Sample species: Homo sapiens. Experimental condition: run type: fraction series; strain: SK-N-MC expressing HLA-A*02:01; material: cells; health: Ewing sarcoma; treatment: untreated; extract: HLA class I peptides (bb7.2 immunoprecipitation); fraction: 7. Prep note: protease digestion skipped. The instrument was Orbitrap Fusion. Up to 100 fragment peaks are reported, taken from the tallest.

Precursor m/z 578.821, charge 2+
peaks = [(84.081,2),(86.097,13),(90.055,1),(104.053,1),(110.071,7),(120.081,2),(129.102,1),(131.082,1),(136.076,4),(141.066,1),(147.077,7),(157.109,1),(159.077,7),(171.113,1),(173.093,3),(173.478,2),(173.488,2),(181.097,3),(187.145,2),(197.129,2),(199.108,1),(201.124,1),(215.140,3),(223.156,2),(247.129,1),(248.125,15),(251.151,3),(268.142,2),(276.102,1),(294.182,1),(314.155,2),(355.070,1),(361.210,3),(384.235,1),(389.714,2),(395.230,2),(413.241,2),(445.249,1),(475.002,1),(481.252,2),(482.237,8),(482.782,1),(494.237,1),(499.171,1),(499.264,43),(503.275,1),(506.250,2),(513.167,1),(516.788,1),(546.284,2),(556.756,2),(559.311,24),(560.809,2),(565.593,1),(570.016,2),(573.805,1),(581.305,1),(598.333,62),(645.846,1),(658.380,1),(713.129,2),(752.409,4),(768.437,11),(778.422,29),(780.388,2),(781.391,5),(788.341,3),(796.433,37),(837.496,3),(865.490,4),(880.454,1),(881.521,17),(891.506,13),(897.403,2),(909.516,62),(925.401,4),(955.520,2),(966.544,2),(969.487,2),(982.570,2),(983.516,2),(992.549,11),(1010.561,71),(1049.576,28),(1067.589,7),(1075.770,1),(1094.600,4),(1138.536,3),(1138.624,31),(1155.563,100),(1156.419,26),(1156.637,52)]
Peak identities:
  1010.561 b9
  909.516 b8
  598.333 b5
  1156.637 parent
  499.264 b4
  796.433 b7
  778.422 b7-H2O
  1049.576 b10-H2O
  559.311 y6
  881.521 a8
  248.125 y3
  891.506 b8-H2O
  86.097 imm(L/I)
  992.549 b9-H2O
  768.437 a7
  482.237 b4-NH3
  1067.589 b10
  147.077 y2
  159.077 int. TG
  181.097 int. PT-H2O
  361.210 y4
  215.140 int. TL
  389.714 b7-H2O++
  982.570 a9
  268.142 b2-NH3
  187.145 int. TL-CO
  413.241 int. PTLT
  197.129 int. VP
  481.252 b4-H2O
  199.108 int. PT
  90.055 y1
  384.235 b3
  131.082 int. TG-CO
  141.066 int. TG-H2O
  581.305 b5-NH3
  658.380 y7
  171.113 int. PT-CO
Candidate: RQVDVPTLTGA
Confidence: 99%
Could also be: none in contention
Modified residues: none
Formula: C49H85N15O17
Intensity explained: 67%
Protein match: ATP synthase F(1) complex subunit delta, mitochondrial (ATP5F1D, P30049)
Protein positions: 56-66
Measured neutral mass: 1155.627 Da
Stretches of unproven order: R1-V3, P6-T7